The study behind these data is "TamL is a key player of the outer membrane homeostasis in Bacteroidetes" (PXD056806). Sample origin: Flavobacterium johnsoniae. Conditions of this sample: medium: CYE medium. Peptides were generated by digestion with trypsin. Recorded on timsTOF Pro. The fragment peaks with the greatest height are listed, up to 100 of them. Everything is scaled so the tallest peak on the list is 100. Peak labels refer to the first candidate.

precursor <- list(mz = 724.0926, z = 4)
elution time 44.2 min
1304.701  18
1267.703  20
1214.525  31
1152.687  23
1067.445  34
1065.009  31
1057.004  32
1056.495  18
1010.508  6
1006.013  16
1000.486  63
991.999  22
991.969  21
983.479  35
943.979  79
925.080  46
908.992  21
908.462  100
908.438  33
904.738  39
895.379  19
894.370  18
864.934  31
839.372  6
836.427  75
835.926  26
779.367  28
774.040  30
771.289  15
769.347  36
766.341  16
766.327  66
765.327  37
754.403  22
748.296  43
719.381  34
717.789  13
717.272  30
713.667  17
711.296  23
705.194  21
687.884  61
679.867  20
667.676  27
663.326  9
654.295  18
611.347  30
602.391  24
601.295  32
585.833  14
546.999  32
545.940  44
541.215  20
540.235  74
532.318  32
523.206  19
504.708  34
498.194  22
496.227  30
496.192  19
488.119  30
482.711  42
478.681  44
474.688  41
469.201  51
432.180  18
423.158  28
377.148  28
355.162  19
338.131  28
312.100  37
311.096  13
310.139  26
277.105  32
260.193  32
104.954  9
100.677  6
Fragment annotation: {"260.193": "y2+ +LK", "602.391": "y5+ +VDK", "532.318": "y9++", "754.403": "y13++", "835.926": "y14++ +Y", "1000.486": "y18++", "1065.009": "y19++ +E", "765.327": "b6+", "894.370": "b7+ +E", "687.884": "y12-H2O++", "991.969": "y18-NH3++", "1056.495": "y19-NH3++", "748.296": "b6-NH3+", "895.379": "b7+ 13C", "1057.004": "y19-NH3++ 13C"}
Candidate: YM[Oxidation]QTPQENASGYDQNSPINHVDKLK [probable, 90%]
PTMs: oxidation on M2
Chemical formula: C123H189N35O44S
Monoisotopic mass: 2892.3348 Da
Error: +2.2 ppm
Cleavages seen: 7 of 24
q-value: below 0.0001
Residues the ladder does not order: Y1-Q6, N8-G11, D13-S16, P17-H20, V21-K23, L24-K25